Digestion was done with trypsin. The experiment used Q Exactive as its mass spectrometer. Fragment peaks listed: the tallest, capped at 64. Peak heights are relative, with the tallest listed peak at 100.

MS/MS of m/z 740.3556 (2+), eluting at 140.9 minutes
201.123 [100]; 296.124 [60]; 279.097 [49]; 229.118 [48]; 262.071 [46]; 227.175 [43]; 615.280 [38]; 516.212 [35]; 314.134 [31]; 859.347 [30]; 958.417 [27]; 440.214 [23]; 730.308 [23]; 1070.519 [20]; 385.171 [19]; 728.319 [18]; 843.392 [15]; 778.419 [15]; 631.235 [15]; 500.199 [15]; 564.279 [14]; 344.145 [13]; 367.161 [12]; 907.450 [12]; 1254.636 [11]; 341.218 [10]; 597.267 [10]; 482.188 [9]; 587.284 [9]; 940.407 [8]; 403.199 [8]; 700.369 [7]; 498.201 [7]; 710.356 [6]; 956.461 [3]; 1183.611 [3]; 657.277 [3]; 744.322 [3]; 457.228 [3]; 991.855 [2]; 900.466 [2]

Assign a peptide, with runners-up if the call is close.
1. DLDPDTAMVLINY (99%)

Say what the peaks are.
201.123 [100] a2+; 296.124 [60] y2+; 279.097 [49] y2-NH3+; 229.118 [48] b2+; 262.071 [46] unassigned; 227.175 [43] int. LI; 615.280 [38] int. PDTAMV; 516.212 [35] int. PDTAM; 314.134 [31] int. PDT; 859.347 [30] b8+; 958.417 [27] b9+; 440.214 [23] unassigned; 730.308 [23] unassigned; 1070.519 [20] unassigned; 385.171 [19] int. PDTA; 728.319 [18] unassigned; 843.392 [15] unassigned; 778.419 [15] unassigned; 631.235 [15] unassigned; 500.199 [15] unassigned; 564.279 [14] unassigned; 344.145 [13] b3+; 367.161 [12] unassigned; 907.450 [12] y8-NH3+; 1254.636 [11] unassigned; 341.218 [10] int. LIN; 597.267 [10] unassigned; 482.188 [9] unassigned; 587.284 [9] unassigned; 940.407 [8] b9-H2O+; 403.199 [8] int. TAMV; 700.369 [7] unassigned; 498.201 [7] unassigned; 710.356 [6] unassigned; 956.461 [3] unassigned; 1183.611 [3] unassigned; 657.277 [3] b6+; 744.322 [3] unassigned; 457.228 [3] unassigned; 991.855 [2] unassigned; 900.466 [2] unassigned

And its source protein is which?
Alpha-1-antitrypsin homolog (LOC106608112, A0A1S3SAE4), residues 207 to 219.

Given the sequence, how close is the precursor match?
m/z calculated: 740.3554. Resulting error: +0.2 ppm.

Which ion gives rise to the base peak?
It is a2+ at m/z 201.123: the first 2 residues (DL), charge 1+, minus CO.

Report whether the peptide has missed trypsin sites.
The peptide contains none.